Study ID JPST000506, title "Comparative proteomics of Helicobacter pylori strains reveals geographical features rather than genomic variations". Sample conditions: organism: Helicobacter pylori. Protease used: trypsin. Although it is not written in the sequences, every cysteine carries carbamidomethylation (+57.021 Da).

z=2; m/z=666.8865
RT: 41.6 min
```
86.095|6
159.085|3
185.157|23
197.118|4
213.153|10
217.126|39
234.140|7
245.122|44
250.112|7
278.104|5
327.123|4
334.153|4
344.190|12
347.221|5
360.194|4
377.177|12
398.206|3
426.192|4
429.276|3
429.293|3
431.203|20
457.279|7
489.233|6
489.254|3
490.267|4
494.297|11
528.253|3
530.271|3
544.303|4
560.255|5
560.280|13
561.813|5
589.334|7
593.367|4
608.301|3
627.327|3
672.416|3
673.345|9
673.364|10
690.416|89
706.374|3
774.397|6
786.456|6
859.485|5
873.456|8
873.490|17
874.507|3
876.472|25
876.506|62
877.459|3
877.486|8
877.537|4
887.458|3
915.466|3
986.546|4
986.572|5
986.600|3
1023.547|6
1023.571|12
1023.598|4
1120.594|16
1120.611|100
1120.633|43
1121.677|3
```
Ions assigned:
* 494.297 = y4
* 593.367 = y5
* 690.416 = y6
* 876.506 = y7
* 1023.571 = y8
* 1120.611 = y9
* 457.279 = b4
* 986.546 = b8
* 672.416 = y6-H2O
* 859.485 = y7-NH3
* 530.271 = internal FWPV
* 627.327 = internal PFWPV
* 774.397 = internal PFWPVF
* 86.095 = imm L/I
Candidate: VIPFWPVFLSK (almost certain)
Mods: none
Molecular formula: C70H101N13O13
Calculated mass: 1331.7642 Da
Precursor error: -4.3 ppm
Explained intensity: 41%
Residues the ladder does not order: V1-I2, L9-K11